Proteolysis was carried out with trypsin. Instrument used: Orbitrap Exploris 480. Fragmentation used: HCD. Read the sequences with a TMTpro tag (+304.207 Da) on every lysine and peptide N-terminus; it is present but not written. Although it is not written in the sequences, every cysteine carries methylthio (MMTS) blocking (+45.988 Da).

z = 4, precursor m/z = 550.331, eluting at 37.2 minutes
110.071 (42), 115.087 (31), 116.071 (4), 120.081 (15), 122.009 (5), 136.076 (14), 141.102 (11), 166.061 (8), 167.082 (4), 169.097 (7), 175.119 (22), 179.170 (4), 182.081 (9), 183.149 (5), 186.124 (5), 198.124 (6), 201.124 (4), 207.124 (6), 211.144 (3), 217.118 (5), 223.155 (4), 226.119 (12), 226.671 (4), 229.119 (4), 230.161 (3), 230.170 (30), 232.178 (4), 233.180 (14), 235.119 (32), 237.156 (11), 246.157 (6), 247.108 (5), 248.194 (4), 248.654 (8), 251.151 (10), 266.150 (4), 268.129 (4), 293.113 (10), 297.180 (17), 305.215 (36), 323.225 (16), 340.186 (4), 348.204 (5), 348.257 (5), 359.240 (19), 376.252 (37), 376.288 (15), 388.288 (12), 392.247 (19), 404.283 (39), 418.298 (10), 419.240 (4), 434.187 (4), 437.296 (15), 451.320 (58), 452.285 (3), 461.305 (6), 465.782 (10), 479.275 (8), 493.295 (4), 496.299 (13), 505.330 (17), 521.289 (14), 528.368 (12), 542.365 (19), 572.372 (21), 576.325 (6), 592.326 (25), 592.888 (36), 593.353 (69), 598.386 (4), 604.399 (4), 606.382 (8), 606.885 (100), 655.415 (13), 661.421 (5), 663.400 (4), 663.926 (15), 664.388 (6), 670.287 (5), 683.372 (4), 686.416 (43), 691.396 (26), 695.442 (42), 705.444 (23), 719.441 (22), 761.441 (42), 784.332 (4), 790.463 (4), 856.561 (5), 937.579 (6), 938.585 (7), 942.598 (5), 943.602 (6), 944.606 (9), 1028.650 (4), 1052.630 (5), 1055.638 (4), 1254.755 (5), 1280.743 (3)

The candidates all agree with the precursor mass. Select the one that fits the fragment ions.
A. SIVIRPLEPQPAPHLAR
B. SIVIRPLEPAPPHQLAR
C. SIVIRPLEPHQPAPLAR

A: SIVIRPLEPQPAPHLAR. Count of matched b and y ions: 17 for A, 10 for B and 10 for C.

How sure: confident, 99%
Assigned peaks:
175.119 → y1
246.157 → y2
359.240 → y3
496.299 → y4
248.654 → y4^2
593.353 → y5
297.180 → y5^2
664.388 → y6
761.441 → y7
392.247 → b1
505.330 → b2
604.399 → b3
437.296 → b5^2
542.365 → b7^2
606.885 → b8^2
655.415 → b9^2
719.441 → b10^2
479.275 → y4-NH3
576.325 → y5-NH3
856.561 → b5-NH3
266.150 → internal PAP
340.186 → internal PLE
348.204 → internal PHL
419.240 → internal APHL
110.071 → immonium H
305.215 → whole tag